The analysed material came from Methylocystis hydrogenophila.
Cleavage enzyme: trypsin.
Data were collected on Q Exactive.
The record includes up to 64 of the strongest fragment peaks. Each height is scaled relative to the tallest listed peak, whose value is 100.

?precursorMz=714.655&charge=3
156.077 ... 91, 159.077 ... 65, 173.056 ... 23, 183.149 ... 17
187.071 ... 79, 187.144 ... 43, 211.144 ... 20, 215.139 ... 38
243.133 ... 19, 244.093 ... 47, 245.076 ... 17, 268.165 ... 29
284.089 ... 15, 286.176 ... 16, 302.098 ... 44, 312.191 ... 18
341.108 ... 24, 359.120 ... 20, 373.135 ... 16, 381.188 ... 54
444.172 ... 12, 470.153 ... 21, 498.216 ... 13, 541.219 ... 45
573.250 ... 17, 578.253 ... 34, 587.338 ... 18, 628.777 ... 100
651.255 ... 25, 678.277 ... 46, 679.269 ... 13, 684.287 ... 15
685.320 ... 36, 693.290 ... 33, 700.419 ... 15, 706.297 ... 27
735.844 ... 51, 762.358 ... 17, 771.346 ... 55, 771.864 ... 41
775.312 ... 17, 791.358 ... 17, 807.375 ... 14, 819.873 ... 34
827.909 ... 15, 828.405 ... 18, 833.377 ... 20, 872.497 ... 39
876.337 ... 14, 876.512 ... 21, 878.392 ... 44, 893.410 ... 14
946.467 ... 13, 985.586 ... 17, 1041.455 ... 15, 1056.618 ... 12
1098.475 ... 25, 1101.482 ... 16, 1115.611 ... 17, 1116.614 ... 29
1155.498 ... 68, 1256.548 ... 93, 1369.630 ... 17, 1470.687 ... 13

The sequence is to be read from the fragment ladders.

The precursor is at m/z 714.655, its charge is 3+, and its neutral mass is 2140.943 Da.

y ladder, starting at 19.018 for water plus a proton, read from the C-terminus:
y1 156.077: +137.059 = H
y3 381.188: +225.111 = a gap (could be P + Q, in either order)
y4 541.219: +160.031 = C(+57.02)
y5 678.277: +137.058 = H
y6 791.358: +113.081 = L/I
y7 878.392: +87.034 = S
y8 1041.455: +163.063 = Y
y9 1098.475: +57.020 = G
y10 1155.498: +57.023 = G
y11 1256.548: +101.050 = T
y12 1369.630: +113.082 = L/I
y13 1470.687: +101.057 = T
Remainder from the last y ion to MH+: 671.26 = a stretch that the mass alone does not identify

Reading from the N-terminal end, the b series starts at a proton (1.007):
b? 187.071: +186.064 = a gap (could be W, or A + D, or E + G, in either order)
b? 244.093: +57.022 = G
b? 359.120: +115.027 = D

Between the cleavages of b 359.120 and y 1470.687, by the precursor mass: 313.15 = a stretch that the mass alone does not identify

Together the steps give {186.064}GD{313.15}TLTGGYSLHC(cam){225.111}H, with each open stretch written as its mass. L = Leu or Ile.

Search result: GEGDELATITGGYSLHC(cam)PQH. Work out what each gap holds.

186.064 Da is GE, whose residues add up to 186.064.
313.15 Da is ELA, whose residues add up to 313.164.
225.111 Da is PQ, whose residues add up to 225.111.
The peptide's calculated mass is 2140.948 Da.

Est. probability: 99%
Peak labels:
mz,ion
156.077,y1
381.188,y3
541.219,y4
678.277,y5
791.358,y6
878.392,y7
1041.455,y8
1098.475,y9
1155.498,y10
578.253,y10²⁺
1256.548,y11
628.777,y11²⁺
1369.630,y12
685.320,y12²⁺
1470.687,y13
735.844,y13²⁺
827.909,y15²⁺
187.071,b2
244.093,b3
359.120,b4
762.358,y14-H2O²⁺
341.108,b4-H2O
470.153,b5-H2O
159.077,a2
173.056,internal-GD
187.144,internal-TI-CO
215.139,internal-TI
243.133,internal-EL
245.076,internal-DE
268.165,internal-LAT-H2O
284.089,internal-EGD-H2O
286.176,internal-LAT
302.098,internal-EGD
498.216,internal-SLHC(cam)
828.405,y15²⁺ 13C